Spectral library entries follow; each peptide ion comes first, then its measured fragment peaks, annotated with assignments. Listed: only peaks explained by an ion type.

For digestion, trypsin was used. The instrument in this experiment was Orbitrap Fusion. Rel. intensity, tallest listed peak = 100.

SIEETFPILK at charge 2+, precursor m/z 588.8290
mz:173.128 int:100 "a2"
mz:976.533 int:48 "y8"
mz:470.334 int:41 "y4"
mz:201.123 int:29 "b2"
mz:215.139 int:24 "IE-CO internal"
mz:330.166 int:17 "b3"
mz:718.448 int:16 "y6"
mz:120.081 int:12 "F immonium"
mz:617.401 int:12 "y5"
mz:147.113 int:9 "y1"
mz:129.102 int:9 "y1-H2O"
mz:958.519 int:8 "y8-H2O"
mz:312.156 int:8 "b3-H2O"
mz:260.196 int:6 "y2"
mz:183.150 int:5 "PI-CO internal"
mz:130.086 int:5 "y1-NH3"
mz:259.094 int:3 "EE internal"
mz:243.133 int:3 "IE internal"
mz:211.143 int:3 "PI internal"
mz:324.229 int:3 "PIL internal"
Reliability: 0.99

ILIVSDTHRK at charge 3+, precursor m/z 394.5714
mz:743.378 int:100 "y6"
mz:199.180 int:83 "a2"
mz:185.164 int:47 "IV-CO internal"
mz:842.445 int:45 "y7"
mz:421.727 int:44 "y7^2+"
mz:372.193 int:39 "y6^2+"
mz:478.268 int:34 "y8^2+"
mz:227.175 int:33 "b2"
mz:129.102 int:27 "y1-H2O"
mz:541.320 int:26 "y4"
mz:656.346 int:16 "y5"
mz:534.812 int:15 "y9^2+"
mz:213.159 int:14 "IV internal"
mz:147.113 int:11 "y1"
mz:271.164 int:11 "y4^2+"
mz:130.086 int:9 "y1-NH3"
mz:412.723 int:7 "y7-H2O^2+"
mz:187.107 int:7 "VS internal"
mz:440.272 int:6 "y3"
mz:725.366 int:6 "y6-H2O"
mz:303.213 int:5 "y2"
mz:328.678 int:5 "y5^2+"
mz:726.358 int:5 "y6-NH3"
mz:469.261 int:5 "y8-H2O^2+"
mz:363.187 int:4 "y6-H2O^2+"
mz:110.071 int:4 "H immonium"
mz:824.438 int:3 "y7-H2O"
Reliability: 0.99

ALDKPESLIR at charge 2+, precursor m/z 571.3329
mz:714.414 int:100 "y6"
mz:244.128 int:27 "DK internal"
mz:157.132 int:18 "a2"
mz:957.535 int:18 "y8"
mz:421.757 int:17 "y7^2+"
mz:479.270 int:16 "y8^2+"
mz:185.127 int:8 "b2"
mz:175.118 int:8 "y1"
mz:842.510 int:7 "y7"
mz:488.317 int:7 "y4"
mz:535.811 int:6 "y9^2+"
mz:562.327 int:6 "precursor-H2O^2+"
mz:300.154 int:6 "b3"
mz:357.711 int:4 "y6^2+"
mz:617.354 int:3 "y5"
mz:413.244 int:3 "y7-NH3^2+"
mz:173.127 int:2 "SL-CO internal"
mz:357.211 int:2 "LDK internal"
mz:428.253 int:2 "b4"
mz:967.544 int:2 "b9"
mz:410.234 int:2 "b4-H2O"
mz:854.467 int:1 "b8"
mz:654.344 int:1 "b6"
mz:201.121 int:1 "SL internal"
mz:229.117 int:1 "LD internal"
Reliability: 0.99